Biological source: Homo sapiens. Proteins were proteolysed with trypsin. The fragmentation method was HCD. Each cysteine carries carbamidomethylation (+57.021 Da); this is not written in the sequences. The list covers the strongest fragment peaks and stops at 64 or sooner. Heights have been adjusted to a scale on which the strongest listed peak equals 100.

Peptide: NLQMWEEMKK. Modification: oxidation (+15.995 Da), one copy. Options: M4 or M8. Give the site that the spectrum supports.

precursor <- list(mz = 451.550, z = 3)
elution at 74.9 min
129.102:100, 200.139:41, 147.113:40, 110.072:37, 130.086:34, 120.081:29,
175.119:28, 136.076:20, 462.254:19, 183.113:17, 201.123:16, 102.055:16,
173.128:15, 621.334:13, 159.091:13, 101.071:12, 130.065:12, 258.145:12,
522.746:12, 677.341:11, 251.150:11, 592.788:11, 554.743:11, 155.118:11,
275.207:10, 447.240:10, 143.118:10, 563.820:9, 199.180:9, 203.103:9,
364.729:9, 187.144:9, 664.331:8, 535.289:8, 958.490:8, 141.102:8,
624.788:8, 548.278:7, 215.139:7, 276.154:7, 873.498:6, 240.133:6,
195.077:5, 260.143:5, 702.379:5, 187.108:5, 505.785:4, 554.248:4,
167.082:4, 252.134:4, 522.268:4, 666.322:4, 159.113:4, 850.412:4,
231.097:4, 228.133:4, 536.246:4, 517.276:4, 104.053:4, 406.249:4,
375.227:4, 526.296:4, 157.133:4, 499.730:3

y4 at 535.289, y5 at 664.331 and y6 at 850.412 can be matched with the modification on M4, but not with it on M8. The peptide is NLQM(ox)WEEMKK, with the modification on M4.

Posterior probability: 99%
Identified fragments: 147.113 (y1) | 275.207 (y2) | 406.249 (y3) | 535.289 (y4) | 664.331 (y5) | 850.412 (y6) | 228.133 (b2) | 129.102 (y1-H2O) | 130.086 (y1-NH3) | 517.276 (y4-H2O) | 554.248 (y8-H2O 2+) | 554.743 (y8-NH3 2+) | 200.139 (a2) | 101.071 (immonium Q) | 102.055 (immonium E) | 104.053 (immonium M) | 159.091 (immonium W)